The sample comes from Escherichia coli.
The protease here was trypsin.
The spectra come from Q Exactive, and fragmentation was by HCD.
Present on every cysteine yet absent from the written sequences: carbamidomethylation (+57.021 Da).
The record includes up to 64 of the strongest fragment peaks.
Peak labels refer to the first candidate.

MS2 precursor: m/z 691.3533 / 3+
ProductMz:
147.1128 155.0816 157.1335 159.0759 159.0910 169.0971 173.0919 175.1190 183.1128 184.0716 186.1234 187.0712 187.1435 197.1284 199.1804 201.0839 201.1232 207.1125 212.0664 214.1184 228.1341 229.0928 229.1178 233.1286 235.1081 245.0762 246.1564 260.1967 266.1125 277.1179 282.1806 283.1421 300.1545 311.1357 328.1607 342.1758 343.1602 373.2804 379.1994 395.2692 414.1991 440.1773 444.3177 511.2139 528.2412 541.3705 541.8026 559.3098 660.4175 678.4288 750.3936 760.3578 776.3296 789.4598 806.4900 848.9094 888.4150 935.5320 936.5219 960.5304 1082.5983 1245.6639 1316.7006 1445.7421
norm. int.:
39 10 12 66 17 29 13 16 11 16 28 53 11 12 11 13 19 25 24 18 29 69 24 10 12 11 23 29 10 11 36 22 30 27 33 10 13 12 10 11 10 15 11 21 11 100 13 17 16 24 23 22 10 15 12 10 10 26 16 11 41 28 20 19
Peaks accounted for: 147.1128 y1+ | 260.1967 y2+ | 373.2804 y3+ | 187.1435 y3++ | 444.3177 y4+ | 541.3705 y5+ | 678.4288 y6+ | 806.4900 y7+ | 935.5320 y8+ | 1082.5983 y9+ | 541.8026 y9++ | 1245.6639 y10+ | 1316.7006 y11+ | 1445.7421 y12+ | 187.0712 b2+ | 300.1545 b3+ | 414.1991 b4+ | 528.2412 b5+ | 789.4598 y7-NH3+ | 511.2139 b5-NH3+ | 159.0759 a2+ | 169.0971 internal-PA | 186.1234 internal-NV-CO | 201.1232 internal-VE-CO | 207.1125 internal-AY-CO | 214.1184 internal-NV | 228.1341 internal-IN | 229.0928 internal-NN | 229.1178 internal-VE | 235.1081 internal-AY | 277.1179 internal-FE | 282.1806 internal-PAL | 328.1607 internal-NNV | 342.1758 internal-INN | 343.1602 internal-NVE
Suggested sequence: DAINNVEAYFEQHPALLK, secure
Modified residues: none; Chemical formula: C94H142N24O29; Monoisotopic mass: 2071.0375 Da; Intensity explained: 69%; Bonds covered: 16 of 17; Organism: Escherichia coli; Neutral mass: 2071.038 Da; Residues whose order the peaks leave open: D1-A2